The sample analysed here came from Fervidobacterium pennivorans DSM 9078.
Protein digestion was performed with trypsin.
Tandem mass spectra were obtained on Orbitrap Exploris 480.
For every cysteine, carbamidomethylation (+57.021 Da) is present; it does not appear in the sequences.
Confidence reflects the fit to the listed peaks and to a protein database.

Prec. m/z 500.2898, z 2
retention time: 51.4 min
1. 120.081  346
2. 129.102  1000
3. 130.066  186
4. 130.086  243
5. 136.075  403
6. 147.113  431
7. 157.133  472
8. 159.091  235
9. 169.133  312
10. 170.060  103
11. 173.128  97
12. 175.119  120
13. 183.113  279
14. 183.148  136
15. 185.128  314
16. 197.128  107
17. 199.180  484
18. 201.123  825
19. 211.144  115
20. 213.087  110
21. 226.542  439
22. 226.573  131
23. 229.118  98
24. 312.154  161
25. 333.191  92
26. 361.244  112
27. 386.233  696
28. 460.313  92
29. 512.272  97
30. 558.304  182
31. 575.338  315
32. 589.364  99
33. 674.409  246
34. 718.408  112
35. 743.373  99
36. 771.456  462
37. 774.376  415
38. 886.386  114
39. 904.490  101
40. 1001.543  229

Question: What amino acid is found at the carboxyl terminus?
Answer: K = lysine.

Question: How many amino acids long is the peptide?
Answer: Residues: 9.

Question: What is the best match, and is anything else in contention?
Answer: EVPVDVTLK (very high)

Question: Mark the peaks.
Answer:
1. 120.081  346 [none]
2. 129.102  1000 [y1-H2O+]
3. 130.066  186 [none]
4. 130.086  243 [y1-NH3+]
5. 136.075  403 [none]
6. 147.113  431 [y1+]
7. 157.133  472 [none]
8. 159.091  235 [none]
9. 169.133  312 [none]
10. 170.060  103 [none]
11. 173.128  97 [none]
12. 175.119  120 [none]
13. 183.113  279 [none]
14. 183.148  136 [none]
15. 185.128  314 [none]
16. 197.128  107 [none]
17. 199.180  484 [none]
18. 201.123  825 [a2+]
19. 211.144  115 [none]
20. 213.087  110 [none]
21. 226.542  439 [none]
22. 226.573  131 [none]
23. 229.118  98 [b2+]
24. 312.154  161 [internal PVD]
25. 333.191  92 [none]
26. 361.244  112 [y3+]
27. 386.233  696 [y7++]
28. 460.313  92 [y4+]
29. 512.272  97 [internal PVDVT]
30. 558.304  182 [none]
31. 575.338  315 [y5+]
32. 589.364  99 [none]
33. 674.409  246 [y6+]
34. 718.408  112 [none]
35. 743.373  99 [none]
36. 771.456  462 [y7+]
37. 774.376  415 [none]
38. 886.386  114 [none]
39. 904.490  101 [none]
40. 1001.543  229 [none]
Likely also present: ALTPDPWENVTKK [z=3] - 185.128 (b2+); 589.364 (y5+); 718.408 (y6+); 904.490 (y7+); 1001.543 (y8+)